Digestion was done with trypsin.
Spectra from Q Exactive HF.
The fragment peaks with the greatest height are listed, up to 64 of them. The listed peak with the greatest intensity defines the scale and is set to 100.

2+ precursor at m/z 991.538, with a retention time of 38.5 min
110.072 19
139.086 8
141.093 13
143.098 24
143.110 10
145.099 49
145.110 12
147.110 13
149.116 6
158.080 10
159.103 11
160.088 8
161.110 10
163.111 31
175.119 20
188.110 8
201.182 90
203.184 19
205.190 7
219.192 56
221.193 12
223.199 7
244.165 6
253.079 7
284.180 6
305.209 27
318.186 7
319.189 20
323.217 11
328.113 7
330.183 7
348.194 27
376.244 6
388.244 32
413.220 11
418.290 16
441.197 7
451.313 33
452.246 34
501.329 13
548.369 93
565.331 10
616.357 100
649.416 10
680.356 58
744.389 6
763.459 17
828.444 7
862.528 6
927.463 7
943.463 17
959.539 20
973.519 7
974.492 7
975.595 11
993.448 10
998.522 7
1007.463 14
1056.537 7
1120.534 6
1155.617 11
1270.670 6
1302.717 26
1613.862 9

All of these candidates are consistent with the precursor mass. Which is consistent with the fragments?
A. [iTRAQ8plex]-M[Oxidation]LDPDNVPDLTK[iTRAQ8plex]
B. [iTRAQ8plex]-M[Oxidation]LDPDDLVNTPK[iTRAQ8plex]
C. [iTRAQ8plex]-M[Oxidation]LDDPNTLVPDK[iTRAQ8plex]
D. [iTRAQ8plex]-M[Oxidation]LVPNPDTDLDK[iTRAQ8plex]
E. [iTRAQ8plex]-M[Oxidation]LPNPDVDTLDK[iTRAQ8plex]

B, sequence [iTRAQ8plex]-M[Oxidation]LDPDDLVNTPK[iTRAQ8plex]. Matched b and y ions per candidate: 5 for A, 10 for B, 5 for C, 3 for D and 3 for E.

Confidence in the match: 99%
Peaks accounted for:
305.209,intact tag
328.113,DPD internal
441.197,LDPD internal
451.313,y1
452.246,b1
501.329,b2-CH4SO
548.369,y2
565.331,b2
616.357,b3-CH4SO
649.416,y3
680.356,b3
763.459,y4
862.528,y5
943.463,b6-CH4SO
959.539,precursor-CH4SO^2+
1007.463,b6
1155.617,b8-CH4SO
1302.717,y9